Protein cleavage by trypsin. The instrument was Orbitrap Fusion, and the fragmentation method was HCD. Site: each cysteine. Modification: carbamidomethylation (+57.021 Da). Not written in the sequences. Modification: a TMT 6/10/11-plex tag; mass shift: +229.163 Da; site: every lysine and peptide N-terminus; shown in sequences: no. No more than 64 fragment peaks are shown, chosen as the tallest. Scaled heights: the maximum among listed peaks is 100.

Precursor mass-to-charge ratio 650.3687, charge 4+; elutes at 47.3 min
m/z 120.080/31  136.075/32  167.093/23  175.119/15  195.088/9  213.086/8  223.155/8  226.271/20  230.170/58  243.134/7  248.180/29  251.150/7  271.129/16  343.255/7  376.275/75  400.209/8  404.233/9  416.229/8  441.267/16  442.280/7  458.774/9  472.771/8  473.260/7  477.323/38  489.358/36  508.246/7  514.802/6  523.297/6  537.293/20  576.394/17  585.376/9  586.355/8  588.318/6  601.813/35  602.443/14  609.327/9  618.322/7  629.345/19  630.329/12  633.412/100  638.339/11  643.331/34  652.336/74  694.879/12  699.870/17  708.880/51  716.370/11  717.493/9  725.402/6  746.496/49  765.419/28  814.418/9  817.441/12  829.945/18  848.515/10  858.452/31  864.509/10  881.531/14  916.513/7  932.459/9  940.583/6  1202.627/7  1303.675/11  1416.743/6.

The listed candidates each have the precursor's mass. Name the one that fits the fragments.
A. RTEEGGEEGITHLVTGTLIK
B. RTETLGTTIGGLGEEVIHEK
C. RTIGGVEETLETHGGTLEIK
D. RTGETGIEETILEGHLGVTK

Option: D; peptide: RTGETGIEETILEGHLGVTK. The b and y ions that match come to 3 for A, 1 for B, 2 for C and 20 for D.

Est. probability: 0.99
Assignments: GH-CO internal at 167.093, GH internal at 195.088, HL-CO internal at 223.155, cleaved tag at 230.170, IE internal at 243.134, HL internal at 251.150, y1 at 376.275, b6++ at 416.229, y6++ at 442.280, b7++ at 472.771, y2 at 477.323, b8++ at 537.293, y3 at 576.394, b9++ at 601.813, b15+++ at 618.322, y4 at 633.412, b10-H2O++ at 643.331, b10++ at 652.336, b11-H2O++ at 699.870, b11++ at 708.880, y5 at 746.496, b12++ at 765.419, b6-NH3 at 814.418, b13++ at 829.945, b14++ at 858.452, y7 at 940.583, b9 at 1202.627, b10 at 1303.675, b11 at 1416.743